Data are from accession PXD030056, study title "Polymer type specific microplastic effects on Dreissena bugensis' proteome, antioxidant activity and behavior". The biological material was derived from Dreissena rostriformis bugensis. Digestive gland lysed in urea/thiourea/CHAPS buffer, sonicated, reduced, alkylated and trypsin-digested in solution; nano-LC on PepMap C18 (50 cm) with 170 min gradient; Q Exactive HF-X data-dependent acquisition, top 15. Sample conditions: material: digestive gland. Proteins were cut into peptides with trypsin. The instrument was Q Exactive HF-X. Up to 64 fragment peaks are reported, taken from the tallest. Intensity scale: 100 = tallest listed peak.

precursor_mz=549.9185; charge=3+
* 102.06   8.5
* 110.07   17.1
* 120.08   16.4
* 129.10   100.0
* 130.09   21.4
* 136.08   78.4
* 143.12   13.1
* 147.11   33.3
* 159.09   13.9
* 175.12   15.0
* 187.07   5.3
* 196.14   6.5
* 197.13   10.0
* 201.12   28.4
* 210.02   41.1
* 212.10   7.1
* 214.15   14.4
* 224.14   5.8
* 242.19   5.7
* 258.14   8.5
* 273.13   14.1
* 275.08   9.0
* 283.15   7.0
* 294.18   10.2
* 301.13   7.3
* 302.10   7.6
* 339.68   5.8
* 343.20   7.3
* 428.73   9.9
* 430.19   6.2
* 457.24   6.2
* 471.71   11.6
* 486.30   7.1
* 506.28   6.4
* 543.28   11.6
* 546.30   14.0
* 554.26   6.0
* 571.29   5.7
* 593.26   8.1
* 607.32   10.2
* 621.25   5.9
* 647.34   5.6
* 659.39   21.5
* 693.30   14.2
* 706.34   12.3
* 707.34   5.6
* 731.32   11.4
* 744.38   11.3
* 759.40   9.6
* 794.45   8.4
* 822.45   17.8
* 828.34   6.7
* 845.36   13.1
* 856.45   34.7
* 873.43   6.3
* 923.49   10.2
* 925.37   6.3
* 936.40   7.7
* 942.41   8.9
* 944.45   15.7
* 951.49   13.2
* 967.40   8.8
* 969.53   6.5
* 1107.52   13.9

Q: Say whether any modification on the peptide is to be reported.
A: Yes. To report: carbamidomethylation on C9.

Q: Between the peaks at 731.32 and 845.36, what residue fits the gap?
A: The step is 114.04; asparagine (N) has residue mass 114.04 and matches it.

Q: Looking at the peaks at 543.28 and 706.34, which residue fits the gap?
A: With a residue mass of 163.06, tyrosine (Y) matches the gap of 163.06.

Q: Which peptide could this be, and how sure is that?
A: IKGEDYPNC(cam)NYFK
P(correct): 99%

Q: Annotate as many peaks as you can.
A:
102.06  immonium E
120.08  immonium F
129.10  y(1)-18
130.09  y(1)-17
136.08  immonium Y
147.11  y(1)
242.19  b(2)
294.18  y(2)
302.10  int GED
430.19  int KGED
457.24  y(3)
471.71  y(7)^2
543.28  b(5)
554.26  y(4)-17
571.29  y(4)
706.34  b(6)
731.32  y(5)
845.36  y(6)
942.41  y(7)